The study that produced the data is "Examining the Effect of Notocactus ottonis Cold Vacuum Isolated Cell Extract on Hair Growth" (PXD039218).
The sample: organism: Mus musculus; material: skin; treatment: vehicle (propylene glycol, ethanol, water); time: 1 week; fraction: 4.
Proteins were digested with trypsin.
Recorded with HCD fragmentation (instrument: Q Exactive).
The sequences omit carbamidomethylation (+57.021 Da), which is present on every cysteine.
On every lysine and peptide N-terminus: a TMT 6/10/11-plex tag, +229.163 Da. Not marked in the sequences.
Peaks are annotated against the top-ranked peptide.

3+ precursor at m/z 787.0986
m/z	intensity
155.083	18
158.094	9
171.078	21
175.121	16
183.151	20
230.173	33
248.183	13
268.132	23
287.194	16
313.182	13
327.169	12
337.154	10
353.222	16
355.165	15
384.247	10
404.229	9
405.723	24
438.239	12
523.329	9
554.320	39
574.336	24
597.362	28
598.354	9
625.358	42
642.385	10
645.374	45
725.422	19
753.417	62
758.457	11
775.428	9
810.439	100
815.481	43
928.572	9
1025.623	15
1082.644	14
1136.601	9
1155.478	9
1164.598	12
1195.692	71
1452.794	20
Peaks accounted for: {"y1": 175.121, "y4": 404.229, "y6": 574.336, "y7": 645.374, "y8": 758.457, "y9": 815.481, "y10": 928.572, "y11": 1025.623, "y12": 1082.644, "y13": 1195.692, "y13++": 598.354, "y16": 1452.794, "y17++": 775.428, "b1": 287.194, "b2": 384.247, "b4": 554.320, "b5": 625.358, "b6": 753.417, "b7": 810.439, "b11": 1164.598, "y1-NH3": 158.094, "a5": 597.362, "a6": 725.422, "a11": 1136.601, "int GP": 155.083, "int P(ox)G": 171.078, "int PP(ox)G": 268.132, "int PP(ox)GS": 355.165, "int P(ox)GPLG": 438.239, "whole tag": 230.173}
Candidate: GPP(ox)GAQGPP(ox)GSP(ox)GPLGIAGLTGAR
Assignment confidence: 70%
Measured neutral mass: 2358.274 Da